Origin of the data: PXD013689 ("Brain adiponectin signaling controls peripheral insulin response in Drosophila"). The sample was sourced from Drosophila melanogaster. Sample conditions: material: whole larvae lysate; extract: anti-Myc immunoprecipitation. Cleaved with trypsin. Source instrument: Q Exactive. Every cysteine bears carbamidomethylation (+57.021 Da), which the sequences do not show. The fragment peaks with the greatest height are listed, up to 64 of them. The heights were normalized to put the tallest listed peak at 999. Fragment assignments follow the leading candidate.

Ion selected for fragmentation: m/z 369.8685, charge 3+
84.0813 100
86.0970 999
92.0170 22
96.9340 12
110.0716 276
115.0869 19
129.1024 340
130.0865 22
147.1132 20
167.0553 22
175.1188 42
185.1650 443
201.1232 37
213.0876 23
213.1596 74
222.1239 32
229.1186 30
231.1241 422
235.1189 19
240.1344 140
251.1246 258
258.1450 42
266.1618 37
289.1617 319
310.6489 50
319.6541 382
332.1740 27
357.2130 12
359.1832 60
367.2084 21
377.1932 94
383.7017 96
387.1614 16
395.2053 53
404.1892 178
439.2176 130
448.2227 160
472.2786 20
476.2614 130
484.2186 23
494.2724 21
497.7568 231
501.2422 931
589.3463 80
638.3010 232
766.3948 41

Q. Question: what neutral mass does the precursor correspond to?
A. Neutral mass: 1106.584 Da; formula: (m/z − 1.00728) × 3.

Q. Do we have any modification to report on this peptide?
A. No, nothing to report.

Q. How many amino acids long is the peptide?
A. 10 amino acid residues.

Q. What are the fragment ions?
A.
* 175.12 = y1
* 289.16 = y3
* 404.19 = y4
* 501.24 = y5
* 251.12 = y5++
* 638.30 = y6
* 319.65 = y6++
* 766.39 = y7
* 383.70 = y7++
* 448.22 = y8++
* 497.76 = y9++
* 332.17 = y9+++
* 213.16 = b2
* 387.16 = y4-NH3
* 484.22 = y5-NH3
* 310.65 = y6-H2O++
* 439.22 = y8-H2O++
* 589.35 = b5-H2O
* 185.17 = a2
* 201.12 = int(VE-CO)
* 213.09 = int(PD)
* 229.12 = int(VE)
* 235.12 = int(HP)
* 240.13 = int(EK-H2O)
* 258.15 = int(EK)
* 266.16 = int(KH)
* 357.21 = int(VEK)
* 377.19 = int(EKH-H2O)
* 395.21 = int(EKH)
* 494.27 = int(VEKH)
* 84.08 = Imm-K-NH3
* 86.10 = Imm-L/I
* 110.07 = Imm-H

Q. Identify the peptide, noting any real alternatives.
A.
  LVEKHPDGGR	very strong, 99%